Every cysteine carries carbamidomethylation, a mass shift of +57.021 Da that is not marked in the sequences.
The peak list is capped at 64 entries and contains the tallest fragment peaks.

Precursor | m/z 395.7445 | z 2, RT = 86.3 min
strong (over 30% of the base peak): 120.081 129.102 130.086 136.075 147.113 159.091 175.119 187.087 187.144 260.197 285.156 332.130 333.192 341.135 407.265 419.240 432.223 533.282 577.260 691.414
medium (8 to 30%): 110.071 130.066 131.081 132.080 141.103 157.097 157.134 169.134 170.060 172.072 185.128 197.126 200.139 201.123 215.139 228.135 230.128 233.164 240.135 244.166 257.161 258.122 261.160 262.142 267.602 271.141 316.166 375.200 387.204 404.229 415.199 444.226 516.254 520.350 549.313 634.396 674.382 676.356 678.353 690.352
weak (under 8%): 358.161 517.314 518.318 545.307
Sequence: GNFLVLK (prob. 0.40); else GVQFVIK (prob. 0.20); else NVGIFLK (prob. 0.05)
More than one sequence is compatible with the scan.
Measured neutral mass: 789.474 Da
Fragment annotation (top candidate):
ion	m/z
imm(F)	120.081
y1-H2O	129.102
y1-NH3	130.086
y1	147.113
b2	172.072
y2	260.197
a4	404.229
b4-NH3	415.199
b4	432.223

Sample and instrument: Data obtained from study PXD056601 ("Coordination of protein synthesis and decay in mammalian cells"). Species of origin: Mus musculus. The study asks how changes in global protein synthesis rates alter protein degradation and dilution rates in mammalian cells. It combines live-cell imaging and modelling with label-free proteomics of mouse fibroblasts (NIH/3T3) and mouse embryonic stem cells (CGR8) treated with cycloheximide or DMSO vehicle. The enzyme used for digestion was trypsin. Fragmentation by HCD; spectra measured on Orbitrap Exploris 480.